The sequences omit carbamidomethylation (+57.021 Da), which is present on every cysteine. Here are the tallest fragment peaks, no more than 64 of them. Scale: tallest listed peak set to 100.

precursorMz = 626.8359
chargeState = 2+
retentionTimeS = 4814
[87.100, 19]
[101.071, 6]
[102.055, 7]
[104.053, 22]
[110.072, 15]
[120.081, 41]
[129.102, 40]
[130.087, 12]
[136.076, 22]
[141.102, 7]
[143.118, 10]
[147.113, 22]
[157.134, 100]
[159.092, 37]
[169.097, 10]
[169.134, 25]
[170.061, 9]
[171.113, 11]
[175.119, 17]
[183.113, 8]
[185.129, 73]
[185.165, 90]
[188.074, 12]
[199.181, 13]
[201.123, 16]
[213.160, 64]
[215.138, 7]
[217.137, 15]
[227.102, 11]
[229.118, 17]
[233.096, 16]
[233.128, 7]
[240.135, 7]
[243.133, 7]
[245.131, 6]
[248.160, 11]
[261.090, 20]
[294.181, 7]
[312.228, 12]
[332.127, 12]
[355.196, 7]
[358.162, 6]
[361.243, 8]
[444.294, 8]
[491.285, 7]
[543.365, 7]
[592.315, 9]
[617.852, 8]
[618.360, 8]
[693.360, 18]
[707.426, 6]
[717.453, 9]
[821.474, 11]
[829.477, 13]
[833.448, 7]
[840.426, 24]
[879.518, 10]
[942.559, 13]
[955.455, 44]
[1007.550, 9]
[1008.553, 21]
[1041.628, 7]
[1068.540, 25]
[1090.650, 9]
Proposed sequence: ALLDFTCALTK 0.99
Mods: only the fixed ones
Formula: C56H93N13O17S
Precursor mass error: +3.1 ppm
Explained intensity: 37%
Bond coverage: 8 of 10
Organism: Myxococcus xanthus
Order not shown by the fragments: A1-L2, C7-A8
Fragment assignments:
mz,ion
120.081,imm F
129.102,y1-H2O
130.087,y1-NH3
147.113,y1
157.134,a2
185.129,b2
248.160,y2
361.243,y3
592.315,y5
693.360,y6
840.426,y7
955.455,y8
1068.540,y9
Further peaks fit a co-eluting peptide: VLVLAQALVEAK (2+), giving b2 213.160, b3 312.228, y8 829.477, y9 942.559, y10 1041.628

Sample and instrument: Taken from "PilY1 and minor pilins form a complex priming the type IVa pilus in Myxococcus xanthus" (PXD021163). Sample from Myxococcus xanthus DK 1622. The sample: strain: DK1622 derivative. Proteins were subjected to digestion with trypsin. Mass spectrometer: Q Exactive.